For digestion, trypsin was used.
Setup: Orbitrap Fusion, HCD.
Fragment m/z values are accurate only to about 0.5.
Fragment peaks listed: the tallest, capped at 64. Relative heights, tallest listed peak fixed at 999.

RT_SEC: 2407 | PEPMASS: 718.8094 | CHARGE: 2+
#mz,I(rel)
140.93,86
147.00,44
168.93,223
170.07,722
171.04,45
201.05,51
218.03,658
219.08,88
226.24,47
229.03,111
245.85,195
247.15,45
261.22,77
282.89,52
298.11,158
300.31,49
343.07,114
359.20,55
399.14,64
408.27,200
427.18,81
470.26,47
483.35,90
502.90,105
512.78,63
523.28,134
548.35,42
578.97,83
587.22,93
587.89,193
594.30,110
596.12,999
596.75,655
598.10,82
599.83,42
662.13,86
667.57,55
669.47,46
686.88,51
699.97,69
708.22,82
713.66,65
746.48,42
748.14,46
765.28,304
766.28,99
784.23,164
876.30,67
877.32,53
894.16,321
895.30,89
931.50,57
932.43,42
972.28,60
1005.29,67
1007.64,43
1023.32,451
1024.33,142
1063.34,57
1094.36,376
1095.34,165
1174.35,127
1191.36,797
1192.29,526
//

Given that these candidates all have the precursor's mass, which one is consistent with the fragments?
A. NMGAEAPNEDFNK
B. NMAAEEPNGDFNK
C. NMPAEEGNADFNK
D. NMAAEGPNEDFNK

NMPAEEGNADFNK, candidate C.

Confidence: 0.99
Labelled peaks: y1 (147.00), y2 (261.22), y3 (408.27), y4 (523.28), y5 (594.30), y6 (708.22), y7 (765.28), y8 (894.16), y9 (1023.32), y10 (1094.36), y11 (1191.36), y11++ (596.12), y12++ (662.13), b2 (245.85), b3 (343.07), y7-NH3 (748.14), y8-H2O (876.30), y9-H2O (1005.29), y11-NH3 (1174.35), y11-H2O++ (587.22), b2-NH3 (229.03), a2 (218.03), y7 isotope (766.28), y8 isotope (895.30), y9 isotope (1024.33), y10 isotope (1095.34), y11 isotope (1192.29)